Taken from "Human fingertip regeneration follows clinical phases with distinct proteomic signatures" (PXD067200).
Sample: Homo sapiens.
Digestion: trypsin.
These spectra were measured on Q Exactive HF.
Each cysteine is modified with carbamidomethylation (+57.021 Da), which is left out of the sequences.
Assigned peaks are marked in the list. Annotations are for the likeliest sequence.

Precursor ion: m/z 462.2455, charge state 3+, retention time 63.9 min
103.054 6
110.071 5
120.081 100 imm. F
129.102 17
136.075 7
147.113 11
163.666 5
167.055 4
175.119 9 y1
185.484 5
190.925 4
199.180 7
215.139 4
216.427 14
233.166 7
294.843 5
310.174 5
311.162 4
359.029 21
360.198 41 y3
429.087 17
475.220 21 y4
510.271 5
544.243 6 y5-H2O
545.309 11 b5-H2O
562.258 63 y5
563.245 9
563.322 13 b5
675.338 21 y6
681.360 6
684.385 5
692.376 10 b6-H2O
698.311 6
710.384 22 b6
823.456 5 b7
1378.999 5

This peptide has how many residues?
12 residues.

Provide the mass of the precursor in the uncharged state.
The value is 1383.715 Da, the product of (m/z − 1.00728) and 3.

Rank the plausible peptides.
KSFSIFLSDGQR
Chance of being right: 0.99

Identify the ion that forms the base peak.
m/z 120.081 is assigned as imm. F, that is, the immonium ion of phenylalanine.

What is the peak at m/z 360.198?
m/z 360.198 is labelled y3, which refers to the last 3 residues (GQR), charge 1+.

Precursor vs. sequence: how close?
Using the theoretical m/z of 462.2455, one obtains an error of 0.0 ppm.

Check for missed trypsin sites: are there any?
The sequence shows 1: after K1.